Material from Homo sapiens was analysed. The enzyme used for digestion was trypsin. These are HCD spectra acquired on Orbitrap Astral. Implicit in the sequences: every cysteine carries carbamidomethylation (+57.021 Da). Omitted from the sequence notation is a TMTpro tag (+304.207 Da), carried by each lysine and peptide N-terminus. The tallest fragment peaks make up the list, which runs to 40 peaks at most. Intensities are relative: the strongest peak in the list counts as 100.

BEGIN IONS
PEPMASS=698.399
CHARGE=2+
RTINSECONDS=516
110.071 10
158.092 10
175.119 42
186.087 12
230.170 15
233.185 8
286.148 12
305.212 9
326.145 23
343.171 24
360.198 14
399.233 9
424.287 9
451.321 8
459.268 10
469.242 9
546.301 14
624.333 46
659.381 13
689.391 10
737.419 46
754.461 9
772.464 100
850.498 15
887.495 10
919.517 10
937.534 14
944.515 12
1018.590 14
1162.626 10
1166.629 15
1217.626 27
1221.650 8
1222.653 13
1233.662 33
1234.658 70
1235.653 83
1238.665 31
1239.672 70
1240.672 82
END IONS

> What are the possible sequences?
FGDIISVGQR
Reliability: almost certain, 99%
Not ruled out: none close

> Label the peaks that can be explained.
158.092 y1-NH3
175.119 y1
186.087 GQ internal
286.148 y2-NH3
305.212 cleaved tag
343.171 y3-NH3
360.198 y3
424.287 a1
459.268 y4
546.301 y5
624.333 b3
659.381 y6
689.391 p-H2O++
737.419 b4
754.461 y7-H2O
772.464 y7
850.498 b5
887.495 y8
919.517 b6-H2O
937.534 b6
944.515 y9
1018.590 b7-H2O

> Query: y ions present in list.
y1, y3, y4, y5, y6, y7, y8 and y9.